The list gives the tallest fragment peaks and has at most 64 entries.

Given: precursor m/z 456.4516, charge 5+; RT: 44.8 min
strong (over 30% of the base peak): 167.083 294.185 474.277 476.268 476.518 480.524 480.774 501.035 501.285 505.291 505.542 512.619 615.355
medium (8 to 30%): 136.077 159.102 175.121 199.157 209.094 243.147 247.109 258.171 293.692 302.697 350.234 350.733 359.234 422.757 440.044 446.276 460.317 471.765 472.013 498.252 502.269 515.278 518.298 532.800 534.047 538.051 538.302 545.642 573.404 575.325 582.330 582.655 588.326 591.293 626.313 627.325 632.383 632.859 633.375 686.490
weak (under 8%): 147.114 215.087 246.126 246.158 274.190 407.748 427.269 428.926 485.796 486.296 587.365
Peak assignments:
- y1, 175.12
- y2, 246.16
- y4, 446.28
- y5, 575.33
- y7²⁺, 422.76
- y9²⁺, 532.80
- y10²⁺, 582.33
- y11²⁺, 632.86
- y12³⁺, 474.28
- y13³⁺, 512.62
- y14³⁺, 545.64
- y15³⁺, 588.33
- b4-H2O, 498.25
- b5-H2O, 626.31
- b11-H2O²⁺, 627.33
- internal-MVRQ, 515.28
- immonium Y, 136.08
Possible sequences:
1) EMVRQVDRTVGYLRESIAR [almost certain, 99%]
PTMs: none
Chemical formula: C96H164N32O30S
Calculated mass: 2277.2012 Da
Precursor mass error: +9.0 ppm
Intensity explained: 22%
Protein: Ectonucleotide pyrophosphatase/phosphodiesterase family member 7 (ENPP7, Q6UWV6)
Residues: 214-232
Species: Homo sapiens

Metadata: Biological source: Homo sapiens. Digestion enzyme: trypsin. MS2 fragmentation method: HCD.